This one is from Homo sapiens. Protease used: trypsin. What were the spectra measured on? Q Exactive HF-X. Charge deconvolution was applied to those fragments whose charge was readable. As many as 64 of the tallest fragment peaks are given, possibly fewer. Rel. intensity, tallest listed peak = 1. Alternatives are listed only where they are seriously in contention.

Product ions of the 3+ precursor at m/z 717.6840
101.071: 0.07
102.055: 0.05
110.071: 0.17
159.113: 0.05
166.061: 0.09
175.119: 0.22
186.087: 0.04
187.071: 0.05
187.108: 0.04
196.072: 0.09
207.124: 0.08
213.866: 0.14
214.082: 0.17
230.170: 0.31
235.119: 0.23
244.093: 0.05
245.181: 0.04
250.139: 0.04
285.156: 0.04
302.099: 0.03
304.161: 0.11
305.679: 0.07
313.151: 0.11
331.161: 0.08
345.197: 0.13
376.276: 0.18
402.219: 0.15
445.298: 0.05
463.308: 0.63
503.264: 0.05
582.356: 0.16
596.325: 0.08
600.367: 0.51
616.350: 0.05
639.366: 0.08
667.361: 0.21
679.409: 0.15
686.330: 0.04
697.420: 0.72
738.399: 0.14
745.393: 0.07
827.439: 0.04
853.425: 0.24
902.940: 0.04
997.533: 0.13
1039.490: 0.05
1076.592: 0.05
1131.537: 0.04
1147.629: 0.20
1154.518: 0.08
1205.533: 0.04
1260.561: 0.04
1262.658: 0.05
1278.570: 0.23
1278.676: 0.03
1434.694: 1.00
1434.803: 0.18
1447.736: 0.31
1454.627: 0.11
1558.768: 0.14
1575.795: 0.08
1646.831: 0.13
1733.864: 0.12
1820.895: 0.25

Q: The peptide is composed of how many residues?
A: A total of 17 residues.

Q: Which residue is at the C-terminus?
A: Lysine, i.e. K.

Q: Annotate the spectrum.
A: 376.276 (y1 +K(tmt)), 463.308 (y2 +S), 600.367 (y3 +H), 697.420 (y4 +P), 997.533 (y7 +GQD), 345.197 (b1 +(tmt)-D), 402.219 (b2 +G), 596.325 (b4 +PP), 667.361 (b5 +A), 738.399 (b6 +A), 853.425 (b7 +D), 1039.490 (b9 +GE), 1154.518 (b10 +D), 1454.627 (b13 +GQD), 445.298 (y2-H2O), 582.356 (y3-H2O), 679.409 (y4-H2O), 639.366 (a5), 186.087 (internal GQ), 187.071 (internal AD), 207.124 (internal PH-CO), 235.119 (internal PH), 244.093 (internal QD), 302.099 (internal DGE), 101.071 (imm Q), 102.055 (imm E), 110.071 (imm H), 230.170 (cleaved tag)

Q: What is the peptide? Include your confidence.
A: (tmt)-DGPPAADGEDGQDPHSK(tmt)
Match probability: 99%

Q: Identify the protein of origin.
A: Thioredoxin domain-containing protein 5 (TXNDC5, Q8NBS9), residues 47 to 63.